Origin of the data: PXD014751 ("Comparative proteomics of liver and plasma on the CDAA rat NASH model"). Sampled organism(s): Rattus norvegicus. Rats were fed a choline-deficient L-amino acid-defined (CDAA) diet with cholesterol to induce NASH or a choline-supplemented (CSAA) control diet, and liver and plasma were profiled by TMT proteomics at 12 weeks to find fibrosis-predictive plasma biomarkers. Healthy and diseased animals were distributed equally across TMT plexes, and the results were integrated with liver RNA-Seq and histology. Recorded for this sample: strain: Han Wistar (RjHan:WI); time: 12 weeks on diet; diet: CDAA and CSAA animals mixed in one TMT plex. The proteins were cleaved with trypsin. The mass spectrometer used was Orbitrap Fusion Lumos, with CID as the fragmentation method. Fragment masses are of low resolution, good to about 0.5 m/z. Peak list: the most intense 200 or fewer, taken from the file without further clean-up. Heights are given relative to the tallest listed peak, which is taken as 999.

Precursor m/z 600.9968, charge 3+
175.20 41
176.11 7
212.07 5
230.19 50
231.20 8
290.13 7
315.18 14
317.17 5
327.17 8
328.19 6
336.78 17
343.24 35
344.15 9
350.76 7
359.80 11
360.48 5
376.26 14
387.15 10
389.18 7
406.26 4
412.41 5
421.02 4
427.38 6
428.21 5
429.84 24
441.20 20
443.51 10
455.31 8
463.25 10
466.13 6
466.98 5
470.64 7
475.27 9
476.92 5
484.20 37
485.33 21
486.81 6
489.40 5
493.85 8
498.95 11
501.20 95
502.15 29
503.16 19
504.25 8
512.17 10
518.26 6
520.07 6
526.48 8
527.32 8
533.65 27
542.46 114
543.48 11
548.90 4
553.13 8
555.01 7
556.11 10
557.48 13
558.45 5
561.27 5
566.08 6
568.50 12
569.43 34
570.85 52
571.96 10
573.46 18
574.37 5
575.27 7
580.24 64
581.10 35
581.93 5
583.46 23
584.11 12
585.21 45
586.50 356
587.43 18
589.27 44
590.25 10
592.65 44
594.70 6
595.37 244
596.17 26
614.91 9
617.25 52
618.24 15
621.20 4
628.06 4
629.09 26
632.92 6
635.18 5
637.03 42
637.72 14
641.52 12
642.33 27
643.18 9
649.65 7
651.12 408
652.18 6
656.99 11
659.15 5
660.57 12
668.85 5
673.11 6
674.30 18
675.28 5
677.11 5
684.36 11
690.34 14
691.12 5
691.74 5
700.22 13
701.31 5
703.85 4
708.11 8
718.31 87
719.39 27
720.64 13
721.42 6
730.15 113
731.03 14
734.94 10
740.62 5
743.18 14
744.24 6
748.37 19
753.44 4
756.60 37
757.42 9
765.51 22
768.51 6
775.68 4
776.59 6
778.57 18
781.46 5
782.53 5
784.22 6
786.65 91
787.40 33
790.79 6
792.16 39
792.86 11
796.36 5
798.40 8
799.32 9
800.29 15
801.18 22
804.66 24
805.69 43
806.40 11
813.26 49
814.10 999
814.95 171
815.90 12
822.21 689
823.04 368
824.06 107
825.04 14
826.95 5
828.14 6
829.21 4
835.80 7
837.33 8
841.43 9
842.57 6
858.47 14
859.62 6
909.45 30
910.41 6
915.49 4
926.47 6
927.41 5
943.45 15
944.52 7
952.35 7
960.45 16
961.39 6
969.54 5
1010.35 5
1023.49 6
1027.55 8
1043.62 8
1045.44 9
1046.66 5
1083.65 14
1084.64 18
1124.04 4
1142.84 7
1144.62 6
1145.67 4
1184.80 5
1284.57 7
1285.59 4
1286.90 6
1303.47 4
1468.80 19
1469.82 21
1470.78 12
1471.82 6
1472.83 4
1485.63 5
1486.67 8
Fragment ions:
175.20	y1+
343.24	b1+
429.84	y5++
484.20	y4-NH3+
501.20	y4+
502.15	y4+ isotope
542.46	y7++
589.27	a3+
592.65	y8++
595.37	precursor-H2O+++
617.25	b3+
618.24	b3+ isotope
651.12	b7++
718.31	b4+
719.39	b4+ isotope
730.15	y10++
756.60	b9++
814.10	b10++
Candidates, best first:
* (tmt)-LC(cam)NTPQK(tmt)PNDR: 0.99
Modified residues: a TMT 6/10/11-plex tag on the N-terminus, carbamidomethylation on C2 and a TMT 6/10/11-plex tag on K7
Elemental formula: C70[13C]8H131N21[15N]2O23S
Theoretical neutral mass: 1799.9718 Da
Mass error: -1.8 ppm
Share of listed intensity explained: 39%
Precursor neutral mass: 1799.969 Da
Cleavage: one end was not made by the enzyme
Residues the ladder does not order: C2-N3, P5-Q6, P8-N9